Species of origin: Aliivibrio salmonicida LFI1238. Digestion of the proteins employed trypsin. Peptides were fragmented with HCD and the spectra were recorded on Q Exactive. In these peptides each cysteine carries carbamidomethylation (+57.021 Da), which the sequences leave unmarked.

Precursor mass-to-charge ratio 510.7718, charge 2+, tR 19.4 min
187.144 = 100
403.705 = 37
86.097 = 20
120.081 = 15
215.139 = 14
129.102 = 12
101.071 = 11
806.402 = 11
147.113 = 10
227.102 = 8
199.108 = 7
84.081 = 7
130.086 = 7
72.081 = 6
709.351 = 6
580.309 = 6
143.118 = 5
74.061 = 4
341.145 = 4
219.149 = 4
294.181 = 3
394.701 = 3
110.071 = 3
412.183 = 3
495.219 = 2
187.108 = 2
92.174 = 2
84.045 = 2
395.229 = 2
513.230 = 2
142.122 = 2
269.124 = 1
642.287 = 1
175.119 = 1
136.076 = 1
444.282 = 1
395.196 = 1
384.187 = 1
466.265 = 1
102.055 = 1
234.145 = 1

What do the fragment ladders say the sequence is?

The neutral mass is 1019.529 Da for the 2+ precursor at m/z 510.7718.

Start at 19.018 (water plus a proton) and follow the y series from the C-terminus:
y1 147.113: +128.095 = K
y2 294.181: +147.068 = F
y3 395.229: +101.048 = T
y4 466.265: +71.036 = A
y5 580.309: +114.044 = N
y6 709.351: +129.042 = E
y7 806.402: +97.051 = P
What remains between the final y ion and the whole peptide (MH+)? 214.13 = a mass that would fit L/I + T

These singly charged ions give only part of the sequence: (214.13 Da)PENATFK.

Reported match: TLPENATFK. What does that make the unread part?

214.13: TL, 214.132 by calculation
The peptide's calculated mass is 1019.529 Da.

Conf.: 99%
Identified fragments:
mz,ion
74.061,a1
84.045,imm. E-H2O
84.081,imm. K-NH3
86.097,imm. L/I
102.055,imm. E
120.081,imm. F
129.102,y1-H2O
130.086,y1-NH3
147.113,y1
187.144,a2
199.108,internal PE-CO
215.139,b2
227.102,internal PE
294.181,y2
341.145,internal PEN
394.701,y7-H2O^2
395.196,y7-NH3^2
395.229,y3
403.705,y7^2
412.183,internal PENA
466.265,y4
513.230,internal PENAT
580.309,y5
709.351,y6
806.402,y7